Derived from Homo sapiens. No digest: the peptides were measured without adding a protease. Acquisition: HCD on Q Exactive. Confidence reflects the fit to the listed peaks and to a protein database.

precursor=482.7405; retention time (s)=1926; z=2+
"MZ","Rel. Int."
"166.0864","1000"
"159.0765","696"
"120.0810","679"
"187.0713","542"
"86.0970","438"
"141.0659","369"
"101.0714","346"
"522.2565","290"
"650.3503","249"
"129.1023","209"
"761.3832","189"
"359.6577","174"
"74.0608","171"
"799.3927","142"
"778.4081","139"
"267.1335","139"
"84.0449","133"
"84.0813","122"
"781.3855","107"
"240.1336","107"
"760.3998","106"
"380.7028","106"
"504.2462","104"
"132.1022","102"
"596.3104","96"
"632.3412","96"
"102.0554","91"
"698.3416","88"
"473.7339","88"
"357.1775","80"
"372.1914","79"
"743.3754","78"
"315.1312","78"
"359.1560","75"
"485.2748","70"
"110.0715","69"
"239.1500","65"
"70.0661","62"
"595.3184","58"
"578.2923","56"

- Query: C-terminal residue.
  Phenylalanine (F).

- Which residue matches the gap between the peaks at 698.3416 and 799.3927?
  The step is 101.0511; threonine (T) has residue mass 101.0477 and matches it.

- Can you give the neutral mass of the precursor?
  963.466 Da, from (m/z − 1.00728) × 2.

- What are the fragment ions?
    70.0661 imm P
  74.0608 imm T
  84.0449 imm E-18
  84.0813 imm K-17
  101.0714 imm Q
  102.0554 imm E
  120.0810 imm F
  159.0765 a(2)
  166.0864 y(1)
  187.0713 b(2)
  267.1335 y(2)
  315.1312 b(3)
  357.1775 int. PTGT
  380.7028 y(7)-18^2+
  473.7339 precursor-18^2+
  504.2462 y(5)-18
  522.2565 y(5)
  632.3412 y(6)-18
  650.3503 y(6)
  698.3416 b(7)
  760.3998 y(7)-18
  761.3832 y(7)-17
  778.4081 y(7)
  781.3855 b(8)-18
  799.3927 b(8)

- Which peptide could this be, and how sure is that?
  GEQKPTGTF [firm]

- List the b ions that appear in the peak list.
  b2, b3, b7 and b8.

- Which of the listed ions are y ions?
  y1, y2, y5, y6 and y7.